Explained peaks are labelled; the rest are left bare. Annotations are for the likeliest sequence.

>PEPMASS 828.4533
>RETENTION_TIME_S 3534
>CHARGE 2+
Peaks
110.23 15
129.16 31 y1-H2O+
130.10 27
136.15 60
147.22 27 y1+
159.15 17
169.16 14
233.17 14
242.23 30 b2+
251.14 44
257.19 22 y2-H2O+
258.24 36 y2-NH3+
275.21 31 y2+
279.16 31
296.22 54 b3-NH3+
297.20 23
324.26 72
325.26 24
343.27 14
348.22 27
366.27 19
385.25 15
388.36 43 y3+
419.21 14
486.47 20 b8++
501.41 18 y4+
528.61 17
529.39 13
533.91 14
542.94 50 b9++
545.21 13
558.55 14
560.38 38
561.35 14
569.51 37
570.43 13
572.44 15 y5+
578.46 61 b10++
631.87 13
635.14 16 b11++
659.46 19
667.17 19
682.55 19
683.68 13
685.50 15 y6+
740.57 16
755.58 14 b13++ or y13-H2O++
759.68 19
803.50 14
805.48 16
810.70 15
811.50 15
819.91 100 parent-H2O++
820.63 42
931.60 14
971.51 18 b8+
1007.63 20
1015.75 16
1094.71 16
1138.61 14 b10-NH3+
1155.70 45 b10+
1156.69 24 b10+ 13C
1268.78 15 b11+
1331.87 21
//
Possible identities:
* QLAERDEELAILQK 0.99
Modified residues: none
Calculated mass: 1654.8890 Da
Explained intensity: 43%
Measured neutral mass: 1654.892 Da
Order not fixed by the main ion series: Q1-L2, A3-E8

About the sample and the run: Peptides were generated by digestion with trypsin. The measurements used Orbitrap Fusion as the mass spectrometer and HCD for fragmentation. The fragment scans are low resolution (about ±0.5 m/z).